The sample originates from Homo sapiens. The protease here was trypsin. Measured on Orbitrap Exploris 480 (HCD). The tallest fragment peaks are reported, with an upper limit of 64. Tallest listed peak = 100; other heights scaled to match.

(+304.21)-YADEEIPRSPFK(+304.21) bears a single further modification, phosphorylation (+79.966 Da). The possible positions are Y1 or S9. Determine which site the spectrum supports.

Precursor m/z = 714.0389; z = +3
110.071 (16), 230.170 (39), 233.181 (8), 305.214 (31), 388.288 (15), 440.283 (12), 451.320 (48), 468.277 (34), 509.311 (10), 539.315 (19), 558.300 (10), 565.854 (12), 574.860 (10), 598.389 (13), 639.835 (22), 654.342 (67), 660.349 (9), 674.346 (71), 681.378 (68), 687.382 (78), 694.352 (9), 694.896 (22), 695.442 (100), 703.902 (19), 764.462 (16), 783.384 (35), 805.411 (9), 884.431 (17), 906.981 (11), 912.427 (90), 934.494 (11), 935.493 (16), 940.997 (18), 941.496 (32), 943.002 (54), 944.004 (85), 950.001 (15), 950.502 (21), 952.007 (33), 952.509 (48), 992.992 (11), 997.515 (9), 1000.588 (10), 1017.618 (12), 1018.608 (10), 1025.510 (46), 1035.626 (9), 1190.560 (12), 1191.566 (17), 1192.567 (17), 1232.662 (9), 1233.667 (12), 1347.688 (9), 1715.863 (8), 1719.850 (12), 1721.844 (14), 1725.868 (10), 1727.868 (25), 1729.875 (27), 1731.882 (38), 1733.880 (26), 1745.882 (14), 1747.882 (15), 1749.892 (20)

The modified residue is S9: (+304.21)-YADEEIPRS(+79.97)PFK(+304.21). With the modification on S9 there is a fit to b3 at 654.342, b5 at 912.427 and b6 at 1025.510; with it on Y1 there is not.

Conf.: firm
Assignments: [(451.32, "y1"), (598.39, "y2"), (695.44, "y3"), (558.30, "y6^2+"), (468.28, "b1"), (539.32, "b2"), (654.34, "b3"), (783.38, "b4"), (912.43, "b5"), (1025.51, "b6"), (639.84, "b8^2+"), (764.46, "y4-98"), (1017.62, "y6-98"), (509.31, "y6-98^2+"), (565.85, "y7-98^2+"), (694.90, "y9-98^2+"), (1347.69, "b9-98"), (674.35, "b9-98^2+"), (440.28, "a1"), (884.43, "a5"), (997.52, "a6"), (681.38, "p-98^3+"), (305.21, "whole tag")]